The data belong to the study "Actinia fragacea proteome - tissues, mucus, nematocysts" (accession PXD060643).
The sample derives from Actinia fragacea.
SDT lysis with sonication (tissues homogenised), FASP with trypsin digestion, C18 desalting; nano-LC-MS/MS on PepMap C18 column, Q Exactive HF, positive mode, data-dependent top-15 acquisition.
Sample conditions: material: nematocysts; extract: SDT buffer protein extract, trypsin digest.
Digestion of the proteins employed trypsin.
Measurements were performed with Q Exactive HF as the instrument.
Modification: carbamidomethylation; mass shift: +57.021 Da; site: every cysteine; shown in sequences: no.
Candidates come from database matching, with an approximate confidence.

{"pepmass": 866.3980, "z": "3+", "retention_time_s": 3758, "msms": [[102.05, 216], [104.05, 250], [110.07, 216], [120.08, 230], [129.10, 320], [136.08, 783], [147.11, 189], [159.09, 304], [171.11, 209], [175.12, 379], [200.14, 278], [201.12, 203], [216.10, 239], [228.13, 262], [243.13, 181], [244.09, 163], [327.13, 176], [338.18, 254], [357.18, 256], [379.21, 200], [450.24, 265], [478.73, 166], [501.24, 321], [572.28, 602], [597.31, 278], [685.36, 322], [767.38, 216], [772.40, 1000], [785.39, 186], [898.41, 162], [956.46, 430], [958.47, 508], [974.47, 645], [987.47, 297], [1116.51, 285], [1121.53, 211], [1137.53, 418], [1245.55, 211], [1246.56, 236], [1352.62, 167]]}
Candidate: AVAHAFSTMAEENTYW[+15.9949]SLAYYR
Reliability: very strong, 99%
Mods: oxidation on W16
Calculated monoisotopic mass: 2596.1693 Da
Error: +1.1 ppm
Matched intensity: 82%
Peak labels: 102.05 -> immonium E, 104.05 -> immonium M, 110.07 -> immonium H, 120.08 -> immonium F, 136.08 -> immonium Y, 159.09 -> immonium W, 171.11 -> b2, 175.12 -> y1, 201.12 -> internal SL, 216.10 -> internal NT, 244.09 -> internal EN, 327.13 -> internal YY, 338.18 -> y2, 379.21 -> b4, 450.24 -> b5, 478.73 -> y7-H2O++, 501.24 -> y3, 572.28 -> y4, 597.31 -> b6, 685.36 -> y5, 767.38 -> b8-H2O, 772.40 -> y6, 785.39 -> b8, 898.41 -> b9-H2O, 956.46 -> y7-H2O, 974.47 -> y7, 987.47 -> b10, 1116.51 -> b11, 1137.53 -> y8, 1245.55 -> b12, 1246.56 -> b12 isotope, 1352.62 -> y10